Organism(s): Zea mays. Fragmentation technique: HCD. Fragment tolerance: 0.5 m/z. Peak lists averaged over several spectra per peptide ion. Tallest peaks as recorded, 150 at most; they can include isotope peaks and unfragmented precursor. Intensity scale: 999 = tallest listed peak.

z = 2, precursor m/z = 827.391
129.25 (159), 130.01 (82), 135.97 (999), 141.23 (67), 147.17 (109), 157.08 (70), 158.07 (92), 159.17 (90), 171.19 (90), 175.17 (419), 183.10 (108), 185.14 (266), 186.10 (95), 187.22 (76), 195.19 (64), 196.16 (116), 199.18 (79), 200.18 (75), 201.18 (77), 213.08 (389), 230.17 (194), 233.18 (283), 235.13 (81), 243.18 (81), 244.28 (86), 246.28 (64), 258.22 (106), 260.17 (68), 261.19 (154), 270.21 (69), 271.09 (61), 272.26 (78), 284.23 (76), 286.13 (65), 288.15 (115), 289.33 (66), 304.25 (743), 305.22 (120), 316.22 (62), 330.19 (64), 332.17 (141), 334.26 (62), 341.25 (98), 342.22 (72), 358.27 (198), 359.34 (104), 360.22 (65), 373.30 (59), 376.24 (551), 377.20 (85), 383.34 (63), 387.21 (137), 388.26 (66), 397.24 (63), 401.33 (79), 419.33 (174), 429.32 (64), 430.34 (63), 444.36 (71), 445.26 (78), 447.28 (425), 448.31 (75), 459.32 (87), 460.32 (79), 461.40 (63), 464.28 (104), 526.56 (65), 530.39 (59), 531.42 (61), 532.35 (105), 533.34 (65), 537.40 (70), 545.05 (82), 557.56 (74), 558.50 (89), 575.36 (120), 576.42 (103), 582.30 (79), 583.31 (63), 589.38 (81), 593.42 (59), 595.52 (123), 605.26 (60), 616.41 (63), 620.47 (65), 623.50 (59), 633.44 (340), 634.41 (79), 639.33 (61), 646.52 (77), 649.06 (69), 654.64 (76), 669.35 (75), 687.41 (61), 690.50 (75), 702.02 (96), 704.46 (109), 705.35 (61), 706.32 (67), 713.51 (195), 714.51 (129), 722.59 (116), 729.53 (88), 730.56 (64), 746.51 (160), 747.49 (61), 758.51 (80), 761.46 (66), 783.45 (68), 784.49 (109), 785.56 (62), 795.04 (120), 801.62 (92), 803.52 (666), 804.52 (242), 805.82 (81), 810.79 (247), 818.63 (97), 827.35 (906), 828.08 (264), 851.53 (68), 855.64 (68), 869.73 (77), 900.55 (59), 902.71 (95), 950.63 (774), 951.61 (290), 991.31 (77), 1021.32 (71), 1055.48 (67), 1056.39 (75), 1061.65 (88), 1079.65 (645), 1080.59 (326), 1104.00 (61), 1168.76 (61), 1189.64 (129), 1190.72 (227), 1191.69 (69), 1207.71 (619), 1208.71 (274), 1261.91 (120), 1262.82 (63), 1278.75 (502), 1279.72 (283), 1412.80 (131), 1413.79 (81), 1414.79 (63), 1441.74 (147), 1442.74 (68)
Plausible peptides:
  DPYAQEFGITIDER (confidence 99%)
Calculated mass: 1652.7682 Da
Matched intensity: 50%
Order taken from the database: D1-P2
Explained peaks: y1 +R 175.17; y2 +E 304.25; y3 +D 419.33; y4 +I 532.35; y5 +T 633.44; y6 +I 746.51; y7 +G 803.52; y8 +F 950.63; y9 +E 1079.65; y10 +Q 1207.71; y11 +A 1278.75; y12 +Y 1441.74; b2 +DP 213.08; b3 +Y 376.24; b4 +A 447.28; b5 +Q 575.36; b6 +E 704.46; b7 +F 851.53; y3-18 401.33; y5-17 616.41; y9-18 1061.65; y10-18 1189.64; b2-18 195.19; b3-18 358.27; b4-18 429.32; b6-17 687.41; a2 185.14; parent-18^2 818.63; imm Y 135.97; b3 iso1 377.20; b4 iso1 448.31; y5 iso1 634.41; b6 iso1 705.35; y6 iso1 747.49; y7 iso1 804.52; y8 iso1 951.61; y9 iso1 1080.59; y10 iso1 1208.71; y11 iso1 1279.72; y12 iso1 1442.74